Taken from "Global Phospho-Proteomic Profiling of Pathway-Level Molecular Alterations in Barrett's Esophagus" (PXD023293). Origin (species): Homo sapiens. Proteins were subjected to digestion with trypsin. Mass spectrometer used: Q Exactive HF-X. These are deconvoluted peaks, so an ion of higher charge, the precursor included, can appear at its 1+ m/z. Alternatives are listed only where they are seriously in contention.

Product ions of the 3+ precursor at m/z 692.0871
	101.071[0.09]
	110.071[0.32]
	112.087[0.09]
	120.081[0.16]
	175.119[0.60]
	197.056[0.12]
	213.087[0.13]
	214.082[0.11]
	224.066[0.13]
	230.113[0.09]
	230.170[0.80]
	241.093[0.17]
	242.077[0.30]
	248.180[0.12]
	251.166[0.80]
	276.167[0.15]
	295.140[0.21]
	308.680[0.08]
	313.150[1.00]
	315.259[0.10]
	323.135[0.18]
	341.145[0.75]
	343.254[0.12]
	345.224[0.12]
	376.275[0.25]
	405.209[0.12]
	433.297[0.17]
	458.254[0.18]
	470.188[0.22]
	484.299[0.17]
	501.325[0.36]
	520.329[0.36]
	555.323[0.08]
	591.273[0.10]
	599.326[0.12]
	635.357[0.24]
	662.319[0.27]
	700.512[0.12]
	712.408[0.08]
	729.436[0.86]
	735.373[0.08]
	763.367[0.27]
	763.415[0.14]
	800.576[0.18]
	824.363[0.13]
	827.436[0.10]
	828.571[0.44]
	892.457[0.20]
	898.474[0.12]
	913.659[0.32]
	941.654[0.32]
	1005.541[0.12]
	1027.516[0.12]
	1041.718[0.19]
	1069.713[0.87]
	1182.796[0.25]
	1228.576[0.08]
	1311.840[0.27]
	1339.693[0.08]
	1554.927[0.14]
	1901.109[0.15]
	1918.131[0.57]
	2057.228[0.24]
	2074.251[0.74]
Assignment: [TMT6plex]-IK[TMT6plex]QIQLEQDSGK[TMT6plex]
Conf.: 99%
Error: -0.4 ppm; Intensity explained: 39%; Cleavages seen: 11 of 11; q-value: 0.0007; Species: Homo sapiens; Measured neutral mass: 2073.239 Da; Order not fixed by the main ion series: none
Labelled peaks:
	101.071[0.09] "imm(Q)"
	110.071[0.32] "unassigned"
	112.087[0.09] "unassigned"
	120.081[0.16] "unassigned"
	175.119[0.60] "unassigned"
	197.056[0.12] "unassigned"
	213.087[0.13] "unassigned"
	214.082[0.11] "unassigned"
	224.066[0.13] "unassigned"
	230.113[0.09] "unassigned"
	230.170[0.80] "tag ion"
	241.093[0.17] "unassigned"
	242.077[0.30] "unassigned"
	248.180[0.12] "unassigned"
	251.166[0.80] "unassigned"
	276.167[0.15] "unassigned"
	295.140[0.21] "unassigned"
	308.680[0.08] "unassigned"
	313.150[1.00] "unassigned"
	315.259[0.10] "a1"
	323.135[0.18] "unassigned"
	341.145[0.75] "unassigned"
	343.254[0.12] "b1"
	345.224[0.12] "unassigned"
	376.275[0.25] "y1"
	405.209[0.12] "unassigned"
	433.297[0.17] "y2"
	458.254[0.18] "unassigned"
	470.188[0.22] "unassigned"
	484.299[0.17] "unassigned"
	501.325[0.36] "unassigned"
	520.329[0.36] "y3"
	555.323[0.08] "unassigned"
	591.273[0.10] "unassigned"
	599.326[0.12] "unassigned"
	635.357[0.24] "y4"
	662.319[0.27] "unassigned"
	700.512[0.12] "b2"
	712.408[0.08] "unassigned"
	729.436[0.86] "unassigned"
	735.373[0.08] "unassigned"
	763.367[0.27] "unassigned"
	763.415[0.14] "y5"
	800.576[0.18] "a3"
	824.363[0.13] "unassigned"
	827.436[0.10] "unassigned"
	828.571[0.44] "b3"
	892.457[0.20] "y6"
	898.474[0.12] "unassigned"
	913.659[0.32] "a4"
	941.654[0.32] "b4"
	1005.541[0.12] "y7"
	1027.516[0.12] "unassigned"
	1041.718[0.19] "a5"
	1069.713[0.87] "b5"
	1182.796[0.25] "b6"
	1228.576[0.08] "unassigned"
	1311.840[0.27] "b7"
	1339.693[0.08] "unassigned"
	1554.927[0.14] "b9"
	1901.109[0.15] "unassigned"
	1918.131[0.57] "unassigned"
	2057.228[0.24] "unassigned"
	2074.251[0.74] "precursor"